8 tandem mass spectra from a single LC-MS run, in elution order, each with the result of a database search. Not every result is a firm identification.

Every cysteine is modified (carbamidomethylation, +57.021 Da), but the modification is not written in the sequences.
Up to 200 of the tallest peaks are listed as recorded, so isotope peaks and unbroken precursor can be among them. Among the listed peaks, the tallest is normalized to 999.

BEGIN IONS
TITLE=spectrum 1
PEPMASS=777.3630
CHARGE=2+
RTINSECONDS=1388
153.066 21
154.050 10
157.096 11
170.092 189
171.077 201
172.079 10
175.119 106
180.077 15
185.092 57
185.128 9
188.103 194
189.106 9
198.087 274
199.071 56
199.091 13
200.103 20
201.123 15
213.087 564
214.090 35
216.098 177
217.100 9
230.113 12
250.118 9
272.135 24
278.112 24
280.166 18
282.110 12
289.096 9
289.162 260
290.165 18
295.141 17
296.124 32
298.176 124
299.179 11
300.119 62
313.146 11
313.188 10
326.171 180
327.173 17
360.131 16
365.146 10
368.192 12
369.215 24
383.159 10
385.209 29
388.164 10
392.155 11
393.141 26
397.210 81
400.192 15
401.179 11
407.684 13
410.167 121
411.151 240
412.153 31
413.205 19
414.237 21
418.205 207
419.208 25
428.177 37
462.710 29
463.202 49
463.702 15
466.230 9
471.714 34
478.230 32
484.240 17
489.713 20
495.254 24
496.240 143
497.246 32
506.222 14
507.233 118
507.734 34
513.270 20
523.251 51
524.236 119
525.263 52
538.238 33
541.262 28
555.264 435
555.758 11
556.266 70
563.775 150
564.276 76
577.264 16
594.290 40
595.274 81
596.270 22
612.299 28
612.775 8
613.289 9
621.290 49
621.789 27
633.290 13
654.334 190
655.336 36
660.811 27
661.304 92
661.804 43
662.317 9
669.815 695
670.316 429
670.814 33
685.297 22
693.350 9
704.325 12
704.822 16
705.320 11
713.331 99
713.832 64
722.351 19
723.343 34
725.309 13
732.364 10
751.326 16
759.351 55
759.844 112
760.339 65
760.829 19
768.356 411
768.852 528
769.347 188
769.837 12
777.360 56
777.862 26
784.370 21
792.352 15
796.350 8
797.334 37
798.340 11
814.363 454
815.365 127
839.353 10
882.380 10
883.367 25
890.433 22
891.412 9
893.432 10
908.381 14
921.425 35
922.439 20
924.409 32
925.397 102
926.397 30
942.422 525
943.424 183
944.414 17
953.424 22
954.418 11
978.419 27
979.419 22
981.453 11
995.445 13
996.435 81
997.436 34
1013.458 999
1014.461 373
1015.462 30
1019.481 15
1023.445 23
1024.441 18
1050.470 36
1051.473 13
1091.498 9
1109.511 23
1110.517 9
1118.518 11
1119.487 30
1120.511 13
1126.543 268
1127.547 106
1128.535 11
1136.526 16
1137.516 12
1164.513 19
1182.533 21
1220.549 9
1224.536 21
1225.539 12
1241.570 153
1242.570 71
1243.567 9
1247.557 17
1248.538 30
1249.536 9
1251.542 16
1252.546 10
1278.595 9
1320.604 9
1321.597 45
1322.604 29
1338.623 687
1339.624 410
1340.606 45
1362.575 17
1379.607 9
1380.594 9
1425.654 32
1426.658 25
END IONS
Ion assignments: 175.119 y(1), 289.162 y(2), 418.205 y(3), 555.264 y(4), 654.334 y(5), 814.363 y(6), 407.684 y(6)(2+), 942.422 y(7), 471.714 y(7)(2+), 1013.458 y(8), 507.233 y(8)(2+), 1126.543 y(9), 563.775 y(9)(2+), 1241.570 y(10), 621.290 y(10)(2+), 1338.623 y(11), 669.815 y(11)(2+), 1425.654 y(12), 713.331 y(12)(2+), 216.098 b(2), 428.177 b(4), 541.262 b(5), 612.299 b(6), 1136.526 b(10), 1379.607 b(12), 272.135 y(2)-17, 400.192 y(3)-18, 401.179 y(3)-17, 538.238 y(4)-17, 796.350 y(6)-18, 797.334 y(6)-17, 924.409 y(7)-18, 925.397 y(7)-17, 462.710 y(7)-18(2+), 463.202 y(7)-17(2+), 995.445 y(8)-18, 996.435 y(8)-17, 1109.511 y(9)-17, 1224.536 y(10)-17, 612.775 y(10)-17(2+), 1320.604 y(11)-18, 1321.597 y(11)-17, 660.811 y(11)-18(2+), 661.304 y(11)-17(2+), 704.325 y(12)-18(2+), 704.822 y(12)-17(2+), 198.087 b(2)-18, 199.071 b(2)-17, 295.141 b(3)-18, 296.124 b(3)-17, 410.167 b(4)-18, 411.151 b(4)-17, 523.251 b(5)-18, 524.236 b(5)-17, 594.290 b(6)-18, 595.274 b(6)-17, 722.351 b(7)-18, 882.380 b(8)-18, 883.367 b(8)-17, 981.453 b(9)-18, 1119.487 b(10)-17, 1247.557 b(11)-18, 1248.538 b(11)-17, 1362.575 b(12)-17, 188.103 a(2), 513.270 a(5), 768.356 precursor-18(2+), 768.852 precursor-17(2+), 777.360 precursor(2+), 157.096 int(SP-28), 185.092 int(SP), 185.128 int(IA), 200.103 int(AQ), 213.087 int(PD), 282.110 int(SPD-18), 289.096 int(QC), 300.119 int(SPD), 313.188 int(IAQ), 326.171 int(PDI), 388.164 int(QCV), 397.210 int(PDIA), 413.205 int(SPDI), 525.263 int(PDIAQ), 685.297 int(PDIAQC), 189.106 a(2) iso1, 199.091 b(2)-18 iso1, 214.090 int(PD) iso1, 217.100 b(2) iso1, 290.165 y(2) iso1, 327.173 int(PDI) iso1, 412.153 b(4)-17 iso1, 419.208 y(3) iso1, 463.702 y(7)-17(2+) iso1, 507.734 y(8)(2+) iso1, 556.266 y(4) iso1, 564.276 y(9)(2+) iso1, 621.789 y(10)(2+) iso1, 655.336 y(5) iso1, 661.804 y(11)-17(2+) iso1, 670.316 y(11)(2+) iso1, 670.814 y(11)(2+) iso2, 705.320 y(12)-17(2+) iso1, 713.832 y(12)(2+) iso1, 769.347 precursor-17(2+) iso1, 777.862 precursor(2+) iso1, 798.340 y(6)-17 iso1, 815.365 y(6) iso1, 926.397 y(7)-17 iso1, 943.424 y(7) iso1, 997.436 y(8)-17 iso1, 1014.461 y(8) iso1, 1015.462 y(8) iso2, 1110.517 y(9)-17 iso1, 1127.547 y(9) iso1, 1225.539 y(10)-17 iso1, 1242.570 y(10) iso1, 1243.567 y(10) iso2, 1249.536 b(11)-17 iso1, 1322.604 y(11)-17 iso1, 1339.624 y(11) iso1, 1426.658 y(12) iso1
Proposed peptide: QSPDIAQCVHENR
Conf.: secure, 99%

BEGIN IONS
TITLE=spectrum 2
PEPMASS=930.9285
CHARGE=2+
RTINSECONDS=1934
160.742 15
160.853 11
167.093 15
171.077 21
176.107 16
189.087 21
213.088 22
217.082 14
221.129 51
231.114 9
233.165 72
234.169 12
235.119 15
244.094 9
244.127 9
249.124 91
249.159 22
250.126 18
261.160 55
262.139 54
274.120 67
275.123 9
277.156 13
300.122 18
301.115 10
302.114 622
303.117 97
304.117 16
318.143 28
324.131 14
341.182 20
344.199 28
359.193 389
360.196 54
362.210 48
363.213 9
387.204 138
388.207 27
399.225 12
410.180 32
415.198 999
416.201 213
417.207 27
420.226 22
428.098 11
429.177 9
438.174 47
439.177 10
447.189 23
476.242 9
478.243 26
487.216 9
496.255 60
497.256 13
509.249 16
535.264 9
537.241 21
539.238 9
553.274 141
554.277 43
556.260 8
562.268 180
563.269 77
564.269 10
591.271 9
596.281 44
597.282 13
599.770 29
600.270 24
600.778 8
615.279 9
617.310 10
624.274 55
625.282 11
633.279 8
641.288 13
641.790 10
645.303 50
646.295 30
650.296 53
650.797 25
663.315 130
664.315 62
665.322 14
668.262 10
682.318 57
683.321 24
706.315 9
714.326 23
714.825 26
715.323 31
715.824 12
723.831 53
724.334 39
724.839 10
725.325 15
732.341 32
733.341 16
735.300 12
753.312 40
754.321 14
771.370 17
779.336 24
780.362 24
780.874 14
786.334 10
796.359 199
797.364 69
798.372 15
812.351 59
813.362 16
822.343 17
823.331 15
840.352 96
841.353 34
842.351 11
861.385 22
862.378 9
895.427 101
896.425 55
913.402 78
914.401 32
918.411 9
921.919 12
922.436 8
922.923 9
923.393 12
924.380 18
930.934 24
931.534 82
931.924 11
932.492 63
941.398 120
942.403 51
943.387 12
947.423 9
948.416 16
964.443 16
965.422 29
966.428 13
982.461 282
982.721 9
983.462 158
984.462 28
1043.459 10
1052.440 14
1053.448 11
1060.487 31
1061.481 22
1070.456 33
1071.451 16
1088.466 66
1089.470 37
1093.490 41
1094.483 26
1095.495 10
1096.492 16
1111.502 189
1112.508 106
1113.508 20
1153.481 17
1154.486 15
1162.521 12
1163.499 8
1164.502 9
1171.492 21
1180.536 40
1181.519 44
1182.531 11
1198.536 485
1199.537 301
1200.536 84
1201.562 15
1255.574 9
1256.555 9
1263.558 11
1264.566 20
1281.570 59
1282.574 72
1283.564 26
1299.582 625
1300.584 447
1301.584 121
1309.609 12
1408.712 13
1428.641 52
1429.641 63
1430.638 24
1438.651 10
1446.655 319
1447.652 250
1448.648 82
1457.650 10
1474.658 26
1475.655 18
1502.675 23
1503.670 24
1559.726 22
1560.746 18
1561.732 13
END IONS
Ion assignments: 262.139 y(2), 359.193 y(3), 496.255 y(4), 553.274 y(5), 682.318 y(6), 796.359 y(7), 895.427 y(8), 982.461 y(9), 1111.502 y(10), 556.260 y(10)(2+), 1198.536 y(11), 599.770 y(11)(2+), 1299.582 y(12), 650.296 y(12)(2+), 1446.655 y(13), 723.831 y(13)(2+), 1559.726 y(14), 302.114 b(3), 415.198 b(4), 562.268 b(5), 663.315 b(6), 244.127 y(2)-18, 341.182 y(3)-18, 478.243 y(4)-18, 535.264 y(5)-18, 779.336 y(7)-17, 964.443 y(9)-18, 1093.490 y(10)-18, 1180.536 y(11)-18, 1181.519 y(11)-17, 1281.570 y(12)-18, 641.288 y(12)-18(2+), 1428.641 y(13)-18, 714.825 y(13)-18(2+), 715.323 y(13)-17(2+), 771.370 y(14)-18(2+), 645.303 b(6)-18, 646.295 b(6)-17, 732.341 b(7)-18, 861.385 b(8)-18, 948.416 b(9)-18, 274.120 a(3), 387.204 a(4), 921.919 precursor-18(2+), 171.077 int(TS-18), 189.087 int(TS), 213.088 int(PD), 217.082 int(SE), 221.129 int(FT-28), 231.114 int(FT-18), 233.165 int(FL-28), 235.119 int(HP), 244.094 int(NE), 249.124 int(FT), 261.160 int(FL), 301.115 int(NEG), 304.117 int(SES), 324.131 int(EGH), 344.199 int(LFT-18), 362.210 int(LFT), 438.174 int(NEGH), 234.169 int(FL-28) iso1, 250.126 int(FT) iso1, 275.123 a(3) iso1, 303.117 b(3) iso1, 360.196 y(3) iso1, 363.213 int(LFT) iso1, 388.207 a(4) iso1, 416.201 b(4) iso1, 417.207 b(4) iso2, 439.177 int(NEGH) iso1, 497.256 y(4) iso1, 554.277 y(5) iso1, 563.269 b(5) iso1, 564.269 b(5) iso2, 600.270 y(11)(2+) iso1, 641.790 y(12)-18(2+) iso1, 650.797 y(12)(2+) iso1, 664.315 b(6) iso1, 665.322 b(6) iso2, 683.321 y(6) iso1, 715.824 y(13)-17(2+) iso1, 724.334 y(13)(2+) iso1, 724.839 y(13)(2+) iso2, 733.341 b(7)-18 iso1, 797.364 y(7) iso1, 798.372 y(7) iso2, 896.425 y(8) iso1, 983.462 y(9) iso1, 984.462 y(9) iso2, 1112.508 y(10) iso1, 1113.508 y(10) iso2, 1182.531 y(11)-17 iso1, 1199.537 y(11) iso1, 1200.536 y(11) iso2, 1282.574 y(12)-18 iso1, 1300.584 y(12) iso1, 1301.584 y(12) iso2, 1429.641 y(13)-18 iso1, 1430.638 y(13)-18 iso2, 1447.652 y(13) iso1, 1448.648 y(13) iso2
Proposed peptide: GN[Ammonia-loss]FLFTSESVNEGHPDK
Conf.: favoured, 70%

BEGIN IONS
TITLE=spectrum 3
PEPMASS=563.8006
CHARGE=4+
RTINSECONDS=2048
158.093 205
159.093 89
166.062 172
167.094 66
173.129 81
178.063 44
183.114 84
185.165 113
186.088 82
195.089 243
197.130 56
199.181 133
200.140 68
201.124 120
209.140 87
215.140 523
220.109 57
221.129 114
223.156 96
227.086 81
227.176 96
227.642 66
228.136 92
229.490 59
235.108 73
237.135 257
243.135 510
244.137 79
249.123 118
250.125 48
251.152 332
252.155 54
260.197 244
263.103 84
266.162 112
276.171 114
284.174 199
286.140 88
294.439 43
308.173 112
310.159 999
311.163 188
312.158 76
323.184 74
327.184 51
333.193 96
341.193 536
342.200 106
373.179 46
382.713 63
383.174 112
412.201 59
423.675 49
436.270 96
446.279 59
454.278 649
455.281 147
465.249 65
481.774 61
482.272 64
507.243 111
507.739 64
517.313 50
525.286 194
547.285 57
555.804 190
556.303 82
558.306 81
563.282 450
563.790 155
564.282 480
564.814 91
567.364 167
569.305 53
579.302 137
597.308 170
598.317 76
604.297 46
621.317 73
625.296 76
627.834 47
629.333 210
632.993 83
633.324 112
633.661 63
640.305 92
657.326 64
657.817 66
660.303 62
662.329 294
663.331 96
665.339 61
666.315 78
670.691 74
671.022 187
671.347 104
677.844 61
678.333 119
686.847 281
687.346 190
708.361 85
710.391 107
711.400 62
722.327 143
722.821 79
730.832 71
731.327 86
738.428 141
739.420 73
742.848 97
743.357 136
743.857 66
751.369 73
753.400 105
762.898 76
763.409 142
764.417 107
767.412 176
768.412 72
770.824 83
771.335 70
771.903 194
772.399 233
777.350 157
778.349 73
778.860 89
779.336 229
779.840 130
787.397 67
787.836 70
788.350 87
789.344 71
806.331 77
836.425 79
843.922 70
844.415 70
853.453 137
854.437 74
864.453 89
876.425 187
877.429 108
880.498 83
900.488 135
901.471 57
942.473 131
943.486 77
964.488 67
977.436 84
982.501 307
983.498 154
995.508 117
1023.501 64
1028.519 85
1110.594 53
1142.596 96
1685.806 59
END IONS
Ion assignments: 284.174 y(2), 341.193 y(3), 454.278 y(4), 227.642 y(4)(2+), 567.364 y(5), 738.428 y(7), 853.453 y(8), 982.501 y(9), 1110.594 y(10), 555.804 y(10)(2+), 629.333 y(11)(2+), 686.847 y(12)(2+), 771.903 y(14)(2+), 632.993 y(15)(3+), 670.691 y(16)(3+), 243.135 b(2), 710.391 b(4), 767.412 b(5), 880.498 b(6), 1142.596 b(8), 1685.806 b(13), 266.162 y(2)-18, 323.184 y(3)-18, 436.270 y(4)-18, 836.425 y(8)-17, 964.488 y(9)-18, 547.285 y(10)-17(2+), 677.844 y(12)-18(2+), 678.333 y(12)-17(2+), 762.898 y(14)-18(2+), 215.140 a(2), 739.420 a(5), 286.140 int(GID), 308.173 int(LGH), 525.286 int(LK[Biotin]G), 597.308 int(ELK[Biotin]), 244.137 b(2) iso1, 342.200 y(3) iso1, 455.281 y(4) iso1, 556.303 y(10)(2+) iso1, 598.317 int(ELK[Biotin]) iso1, 633.324 y(15)(3+) iso1, 633.661 y(15)(3+) iso2, 687.346 y(12)(2+) iso1, 711.400 b(4) iso1, 768.412 b(5) iso1, 772.399 y(14)(2+) iso1, 983.498 y(9) iso1
Proposed peptide: IELK[Biotin]GIDFKEDGNILGHK
Conf.: probable, 85%

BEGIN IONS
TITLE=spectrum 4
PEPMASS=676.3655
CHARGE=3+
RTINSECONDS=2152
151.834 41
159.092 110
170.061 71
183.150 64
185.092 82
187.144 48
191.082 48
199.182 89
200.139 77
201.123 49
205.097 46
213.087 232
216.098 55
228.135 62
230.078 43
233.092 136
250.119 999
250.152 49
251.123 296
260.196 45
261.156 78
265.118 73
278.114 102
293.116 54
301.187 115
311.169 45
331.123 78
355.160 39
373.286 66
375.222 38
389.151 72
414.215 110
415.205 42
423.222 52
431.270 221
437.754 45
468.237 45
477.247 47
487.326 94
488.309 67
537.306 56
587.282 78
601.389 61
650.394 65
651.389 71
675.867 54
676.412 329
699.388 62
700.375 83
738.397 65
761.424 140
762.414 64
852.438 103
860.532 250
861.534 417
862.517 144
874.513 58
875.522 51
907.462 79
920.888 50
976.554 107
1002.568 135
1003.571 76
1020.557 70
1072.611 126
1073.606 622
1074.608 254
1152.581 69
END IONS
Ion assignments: 260.196 y(2), 373.286 y(3), 187.144 y(3)(2+), 488.309 y(4), 601.389 y(5), 761.424 y(6), 874.513 y(7), 437.754 y(7)(2+), 1002.568 y(9), 1073.606 y(10), 537.306 y(10)(2+), 414.215 b(3), 738.397 b(6), 852.438 b(7), 477.247 b(8)(2+), 1152.581 b(11), 468.237 b(8)-18(2+), 389.151 int(CLD), 875.522 y(7) iso1, 1003.571 y(9) iso1, 1074.608 y(10) iso1
Proposed peptide: IYHPNINTAGAICLDILK picked at isotope +1
Conf.: secure, 99%

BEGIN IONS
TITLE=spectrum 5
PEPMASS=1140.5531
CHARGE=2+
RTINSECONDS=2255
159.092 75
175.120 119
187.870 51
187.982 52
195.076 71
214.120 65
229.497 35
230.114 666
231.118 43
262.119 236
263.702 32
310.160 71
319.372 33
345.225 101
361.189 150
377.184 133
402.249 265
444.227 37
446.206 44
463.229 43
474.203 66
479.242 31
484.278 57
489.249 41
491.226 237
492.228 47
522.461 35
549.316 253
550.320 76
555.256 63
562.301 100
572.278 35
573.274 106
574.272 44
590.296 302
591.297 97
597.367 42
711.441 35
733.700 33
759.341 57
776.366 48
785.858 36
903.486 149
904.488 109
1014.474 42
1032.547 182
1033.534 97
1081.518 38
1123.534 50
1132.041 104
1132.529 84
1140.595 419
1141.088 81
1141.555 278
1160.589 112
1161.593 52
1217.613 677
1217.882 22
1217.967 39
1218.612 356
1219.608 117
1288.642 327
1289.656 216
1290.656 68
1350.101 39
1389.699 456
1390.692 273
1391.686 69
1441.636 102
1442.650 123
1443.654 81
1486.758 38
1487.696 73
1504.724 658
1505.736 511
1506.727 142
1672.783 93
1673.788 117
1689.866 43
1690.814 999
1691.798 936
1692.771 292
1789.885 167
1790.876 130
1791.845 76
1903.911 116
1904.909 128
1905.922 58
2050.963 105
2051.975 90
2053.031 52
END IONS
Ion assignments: 175.120 y(1), 345.225 y(3), 402.249 y(4), 549.316 y(5), 903.486 y(6), 1160.589 y(8), 1217.613 y(9), 1288.642 y(10), 1389.699 y(11), 1504.724 y(12), 1690.814 y(13), 1789.885 y(14), 1903.911 y(15), 2050.963 y(16), 230.114 b(2), 377.184 b(3), 491.226 b(4), 590.296 b(5), 776.366 b(6), 1487.696 y(12)-17, 1672.783 y(13)-18, 1673.788 y(13)-17, 1081.518 y(17)-17(2+), 474.203 b(4)-17, 572.278 b(5)-18, 573.274 b(5)-17, 759.341 b(6)-17, 463.229 a(4), 562.301 a(5), 1132.041 precursor-17(2+), 214.120 int(NV), 262.119 int(FN), 361.189 int(FNV), 489.249 int(QFNV), 159.092 imm. W, 231.118 b(2) iso1, 492.228 b(4) iso1, 550.320 y(5) iso1, 574.272 b(5)-17 iso1, 591.297 b(5) iso1, 904.488 y(6) iso1, 1161.593 y(8) iso1, 1218.612 y(9) iso1, 1219.608 y(9) iso2, 1289.656 y(10) iso1, 1290.656 y(10) iso2, 1390.692 y(11) iso1, 1391.686 y(11) iso2, 1505.736 y(12) iso1, 1790.876 y(14) iso1, 1904.909 y(15) iso1, 1905.922 y(15) iso2, 2051.975 y(16) iso1
Proposed peptide: TQFNVWDTAGQEK[Biotin]FGGLR
Conf.: probable, 90%

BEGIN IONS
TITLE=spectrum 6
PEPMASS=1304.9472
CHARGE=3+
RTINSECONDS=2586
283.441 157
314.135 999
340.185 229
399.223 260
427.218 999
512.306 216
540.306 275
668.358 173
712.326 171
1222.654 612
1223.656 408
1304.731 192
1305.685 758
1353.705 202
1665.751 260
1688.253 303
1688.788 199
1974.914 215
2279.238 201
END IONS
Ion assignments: 1222.654 y(11), 1353.705 y(12), 314.135 b(3), 427.218 b(4), 540.306 b(5), 668.358 b(7), 399.223 a(4), 512.306 a(5), 340.185 int(PEL), 1223.656 y(11) iso1
Proposed peptide: SPELIGAGDQGIMFGYATDETENYMPLTHHYATLLG
Conf.: uncertain, 60%

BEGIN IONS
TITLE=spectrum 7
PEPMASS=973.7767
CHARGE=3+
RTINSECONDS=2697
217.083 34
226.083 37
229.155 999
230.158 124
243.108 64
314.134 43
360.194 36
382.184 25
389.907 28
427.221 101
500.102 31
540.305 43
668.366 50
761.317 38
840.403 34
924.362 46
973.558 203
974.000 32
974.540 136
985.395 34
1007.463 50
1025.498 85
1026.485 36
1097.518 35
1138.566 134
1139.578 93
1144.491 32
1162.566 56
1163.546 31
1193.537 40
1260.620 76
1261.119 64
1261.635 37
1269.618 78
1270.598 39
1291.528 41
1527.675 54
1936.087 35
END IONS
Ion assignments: 229.155 y(2), 360.194 y(3), 314.134 b(3), 427.221 b(4), 540.305 b(5), 668.366 b(7), 840.403 b(9), 1025.498 b(11), 1138.566 b(12), 1269.618 b(13), 1007.463 b(11)-18, 217.083 int(TD), 230.158 y(2) iso1, 1139.578 b(12) iso1
Proposed peptide: SPELIGAGDQGIMFGYATDETENYMPL
Conf.: probable, 90%

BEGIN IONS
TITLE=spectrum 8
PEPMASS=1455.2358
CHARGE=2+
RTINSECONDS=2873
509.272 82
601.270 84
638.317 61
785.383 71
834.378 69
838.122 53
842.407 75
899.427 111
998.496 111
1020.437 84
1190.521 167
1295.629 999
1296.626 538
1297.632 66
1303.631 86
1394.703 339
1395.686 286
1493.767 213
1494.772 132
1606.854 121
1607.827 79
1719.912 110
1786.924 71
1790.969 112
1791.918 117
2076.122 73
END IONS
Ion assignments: 509.272 y(5), 638.317 y(6), 785.383 y(7), 842.407 y(8), 899.427 y(9), 998.496 y(10), 1295.629 y(13), 1394.703 y(14), 1493.767 y(15), 1606.854 y(16), 1719.912 y(17), 1790.969 y(18), 2076.122 y(21), 834.378 b(8), 1020.437 b(10), 1190.521 b(12), 1303.631 b(13), 601.270 b(6)-18, 1296.626 y(13) iso1, 1297.632 y(13) iso2, 1494.772 y(15) iso1
Proposed peptide: N[Deamidated]MITGTSQADVALLVVPAEVGGFEGAFSK
Conf.: probable, 95%

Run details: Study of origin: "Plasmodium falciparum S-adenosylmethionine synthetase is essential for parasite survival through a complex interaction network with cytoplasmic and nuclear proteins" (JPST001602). Recorded for this sample: organism: Plasmodium falciparum; strain: NF54; extract: streptavidin pull-down of biotinylated proteins; method: nanoLC-MS/MS Orbitrap Exploris 480 DDA positive mode. Protease: trypsin. These are HCD spectra.